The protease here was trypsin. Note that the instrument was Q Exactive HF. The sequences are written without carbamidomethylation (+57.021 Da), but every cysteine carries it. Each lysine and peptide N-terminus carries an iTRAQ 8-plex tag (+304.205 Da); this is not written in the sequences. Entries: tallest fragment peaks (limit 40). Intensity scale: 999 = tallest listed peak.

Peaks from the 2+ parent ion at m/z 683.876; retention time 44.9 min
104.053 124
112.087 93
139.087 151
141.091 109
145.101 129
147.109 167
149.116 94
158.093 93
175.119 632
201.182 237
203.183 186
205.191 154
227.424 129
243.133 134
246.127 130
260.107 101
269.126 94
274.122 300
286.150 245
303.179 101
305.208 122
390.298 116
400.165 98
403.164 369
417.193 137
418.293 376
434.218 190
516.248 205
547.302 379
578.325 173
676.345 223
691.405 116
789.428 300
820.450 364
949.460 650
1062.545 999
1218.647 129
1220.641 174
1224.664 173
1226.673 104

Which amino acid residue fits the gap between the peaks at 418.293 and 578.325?
The match is cysteine (C) with carbamidomethylation: gap 160.032, residue mass 160.031.

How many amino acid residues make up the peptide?
The peptide has 8 residues.

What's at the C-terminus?
R (arginine).

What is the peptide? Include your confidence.
- ICLEIMQR [99%]

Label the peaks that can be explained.
Imm-M: 104.053
Imm-R-NH3: 112.087
y1-NH3: 158.093
y1: 175.119
int(LE): 243.133
int(CL-CO): 246.127
int(MQ): 260.107
int(CL): 274.122
y2-NH3: 286.150
y2: 303.179
a1: 390.298
int(CLE): 403.164
y3-NH3: 417.193
b1: 418.293
y3: 434.218
int(CLEI): 516.248
y4: 547.302
b2: 578.325
y5: 676.345
b3: 691.405
y6: 789.428
b4: 820.450
y7: 949.460